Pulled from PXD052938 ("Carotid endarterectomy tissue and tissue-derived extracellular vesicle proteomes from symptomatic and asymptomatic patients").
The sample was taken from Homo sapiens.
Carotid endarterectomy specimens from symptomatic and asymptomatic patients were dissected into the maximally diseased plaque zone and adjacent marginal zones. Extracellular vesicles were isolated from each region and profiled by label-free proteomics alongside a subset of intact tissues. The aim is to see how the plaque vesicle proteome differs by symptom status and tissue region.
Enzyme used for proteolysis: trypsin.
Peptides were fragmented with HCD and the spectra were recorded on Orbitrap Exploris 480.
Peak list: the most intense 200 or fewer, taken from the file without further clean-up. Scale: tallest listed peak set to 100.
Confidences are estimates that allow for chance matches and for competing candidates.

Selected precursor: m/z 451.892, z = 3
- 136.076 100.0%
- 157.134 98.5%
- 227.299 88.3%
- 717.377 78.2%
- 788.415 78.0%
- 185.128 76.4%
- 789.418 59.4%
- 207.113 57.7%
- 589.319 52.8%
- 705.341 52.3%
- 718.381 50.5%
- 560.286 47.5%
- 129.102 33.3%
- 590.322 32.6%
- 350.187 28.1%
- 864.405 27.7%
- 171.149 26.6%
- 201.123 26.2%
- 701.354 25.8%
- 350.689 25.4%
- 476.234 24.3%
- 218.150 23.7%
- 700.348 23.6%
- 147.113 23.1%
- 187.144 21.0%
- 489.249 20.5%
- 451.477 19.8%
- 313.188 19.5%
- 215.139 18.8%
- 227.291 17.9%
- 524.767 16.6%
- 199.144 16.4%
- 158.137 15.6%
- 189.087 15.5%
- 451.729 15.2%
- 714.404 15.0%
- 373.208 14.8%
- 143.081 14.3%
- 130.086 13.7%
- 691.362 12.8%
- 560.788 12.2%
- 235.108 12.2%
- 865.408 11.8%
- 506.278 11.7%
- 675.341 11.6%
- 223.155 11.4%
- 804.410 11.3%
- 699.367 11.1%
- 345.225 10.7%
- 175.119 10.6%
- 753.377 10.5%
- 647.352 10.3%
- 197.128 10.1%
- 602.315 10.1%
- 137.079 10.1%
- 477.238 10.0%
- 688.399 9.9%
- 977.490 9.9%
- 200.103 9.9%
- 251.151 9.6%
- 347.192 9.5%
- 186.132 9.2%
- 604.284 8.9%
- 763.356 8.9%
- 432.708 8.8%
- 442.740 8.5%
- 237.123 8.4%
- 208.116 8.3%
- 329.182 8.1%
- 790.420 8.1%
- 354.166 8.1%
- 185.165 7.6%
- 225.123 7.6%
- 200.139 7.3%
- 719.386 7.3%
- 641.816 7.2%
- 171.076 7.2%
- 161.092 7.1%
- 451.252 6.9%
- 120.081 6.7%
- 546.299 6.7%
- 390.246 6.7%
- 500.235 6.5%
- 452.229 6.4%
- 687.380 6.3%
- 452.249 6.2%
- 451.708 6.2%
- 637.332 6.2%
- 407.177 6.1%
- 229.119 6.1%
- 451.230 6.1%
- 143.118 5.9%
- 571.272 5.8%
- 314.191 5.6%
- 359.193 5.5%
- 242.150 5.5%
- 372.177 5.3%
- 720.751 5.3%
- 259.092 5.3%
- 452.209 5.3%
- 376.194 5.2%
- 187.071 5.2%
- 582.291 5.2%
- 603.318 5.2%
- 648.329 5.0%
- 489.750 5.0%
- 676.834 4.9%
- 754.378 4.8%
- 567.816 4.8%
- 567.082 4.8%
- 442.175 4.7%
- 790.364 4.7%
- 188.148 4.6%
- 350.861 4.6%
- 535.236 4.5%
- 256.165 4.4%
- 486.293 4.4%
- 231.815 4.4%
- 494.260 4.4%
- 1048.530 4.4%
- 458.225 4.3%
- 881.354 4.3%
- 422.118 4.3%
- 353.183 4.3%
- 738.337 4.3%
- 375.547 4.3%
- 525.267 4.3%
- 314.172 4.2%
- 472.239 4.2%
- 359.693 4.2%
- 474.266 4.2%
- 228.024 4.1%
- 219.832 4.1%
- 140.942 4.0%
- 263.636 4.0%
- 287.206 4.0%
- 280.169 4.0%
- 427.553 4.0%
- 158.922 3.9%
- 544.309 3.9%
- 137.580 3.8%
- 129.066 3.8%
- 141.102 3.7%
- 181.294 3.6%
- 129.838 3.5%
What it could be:
1) AYAALTDEESRK, probability 99%
Elemental formula: C57H92N16O22
Explained intensity: 22%
Backbone bonds with an ion: 9 of 11
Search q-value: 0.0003
Protein match: Translocation protein SEC63 homolog (SEC63, Q9UGP8)
Location: 148-159
Protein's organism: Homo sapiens
Precursor neutral mass: 1352.654 Da
Order taken from the database: S10-R11
Assigned peaks: 136.076 imm. Y, 207.113 a2, 560.286 y10 2+, 129.102 y1-H2O, 864.405 y7, 147.113 y1, 489.249 y8 2+, 524.767 y9 2+, 130.086 y1-NH3, 560.788 y10 2+ iso1, 235.108 b2, 865.408 y7 iso1, 137.079 imm. Y iso1, 977.490 y8, 604.284 b11 2+, 763.356 y6, 432.708 y7 2+, 208.116 a2 iso1, 641.816 y11 2+, 390.246 y3, 648.329 y5, 489.750 y8 2+ iso1, 256.165 internal-AAL, 1048.530 y9, 525.267 y9 2+ iso1
Likely also present: LAQLEEAK (2+), giving 185.128 b2, 218.150 y2, 313.188 b3, 347.192 y3, 476.234 y4, 589.319 y5, 717.377 y6, 788.415 y7